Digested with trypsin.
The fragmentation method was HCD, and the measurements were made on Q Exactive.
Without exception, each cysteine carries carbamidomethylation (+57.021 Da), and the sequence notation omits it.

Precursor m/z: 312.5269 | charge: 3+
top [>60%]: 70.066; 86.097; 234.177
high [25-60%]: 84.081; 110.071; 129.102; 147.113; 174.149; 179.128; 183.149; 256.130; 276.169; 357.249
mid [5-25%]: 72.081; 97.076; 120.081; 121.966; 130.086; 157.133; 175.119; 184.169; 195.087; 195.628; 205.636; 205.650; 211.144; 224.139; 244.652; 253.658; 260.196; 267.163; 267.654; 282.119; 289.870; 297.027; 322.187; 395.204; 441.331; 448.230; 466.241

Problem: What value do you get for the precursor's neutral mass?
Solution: The expression (m/z − 1.00728) × 3 evaluates to 934.559 Da.

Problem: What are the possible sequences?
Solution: AIHGSLPIK (very high)

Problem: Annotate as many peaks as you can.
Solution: 70.066 is imm P, 84.081 is imm K-NH3, 86.097 is imm L/I, 110.071 is imm H, 129.102 is y1-H2O, 130.086 is y1-NH3, 147.113 is y1, 157.133 is a2, 179.128 is y3^2, 183.149 is internal-LP-CO, 195.087 is internal-HG, 211.144 is internal-LP, 260.196 is y2, 282.119 is internal-HGS, 322.187 is b3, 357.249 is y3, 395.204 is internal-IHGS, 448.230 is b5-H2O, 466.241 is b5

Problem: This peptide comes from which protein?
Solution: Pre-mRNA-processing factor 39 (Prpf39, Q8K2Z2), residues 554 to 562.

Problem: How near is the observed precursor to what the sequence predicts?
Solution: Calculated m/z: 312.5273; error: -1.2 ppm.

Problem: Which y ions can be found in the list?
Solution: y1, y2 and y3.